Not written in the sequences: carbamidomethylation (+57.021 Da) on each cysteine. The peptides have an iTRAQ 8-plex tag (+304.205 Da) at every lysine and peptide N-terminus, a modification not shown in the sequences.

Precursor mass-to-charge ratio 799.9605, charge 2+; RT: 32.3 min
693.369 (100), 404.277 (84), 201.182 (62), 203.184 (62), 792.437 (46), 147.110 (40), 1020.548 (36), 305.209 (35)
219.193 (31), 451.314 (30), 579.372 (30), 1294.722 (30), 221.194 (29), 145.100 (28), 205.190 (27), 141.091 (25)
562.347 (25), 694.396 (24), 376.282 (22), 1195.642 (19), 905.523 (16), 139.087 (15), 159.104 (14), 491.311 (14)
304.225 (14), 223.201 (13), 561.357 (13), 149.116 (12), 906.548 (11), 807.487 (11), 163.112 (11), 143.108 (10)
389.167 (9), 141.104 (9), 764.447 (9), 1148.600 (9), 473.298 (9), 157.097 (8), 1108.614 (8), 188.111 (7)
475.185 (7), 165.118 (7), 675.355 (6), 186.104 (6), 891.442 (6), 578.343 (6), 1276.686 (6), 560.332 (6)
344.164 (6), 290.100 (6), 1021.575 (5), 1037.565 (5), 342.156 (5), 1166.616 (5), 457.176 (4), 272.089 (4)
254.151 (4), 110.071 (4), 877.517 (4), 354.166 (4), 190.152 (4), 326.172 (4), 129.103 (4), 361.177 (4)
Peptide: VSSDVIDQK
Estimated confidence: confident, 99%
Other possibilities: n/a
Modifications: only the fixed ones
Chemical formula: C55[13C]14H119N17[15N]2O23
Theoretical neutral mass: 1597.9137 Da
Precursor error: -4.5 ppm
Intensity explained: 51%
Backbone bonds with an ion: 8 of 8
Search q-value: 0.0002
Protein match: Eukaryotic translation initiation factor 3 subunit L (EIF3L, A0A8C2SG83)
Observed mass: 1597.906 Da
Identified fragments: 305.21 (intact tag), 376.28 (a1), 389.17 (int SSDV), 404.28 (b1), 451.31 (y1), 473.30 (b2-H2O), 491.31 (b2), 560.33 (b3-H2O), 562.35 (y2-NH3), 578.34 (b3), 579.37 (y2), 675.36 (b4-H2O), 693.37 (b4), 694.40 (y3), 764.45 (a5), 792.44 (b5), 807.49 (y4), 905.52 (b6), 906.55 (y5), 1020.55 (b7), 1021.58 (y6), 1108.61 (y7), 1148.60 (b8), 1195.64 (y8)

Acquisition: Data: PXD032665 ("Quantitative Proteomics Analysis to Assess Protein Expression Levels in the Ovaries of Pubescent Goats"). The sample derives from Capra hircus. Experimental condition: strain: Anhui white goat; material: ovary; itraq mix: prepubertal and pubertal ovaries. Protein cleavage by trypsin. Mass spectrometer: Q Exactive HF.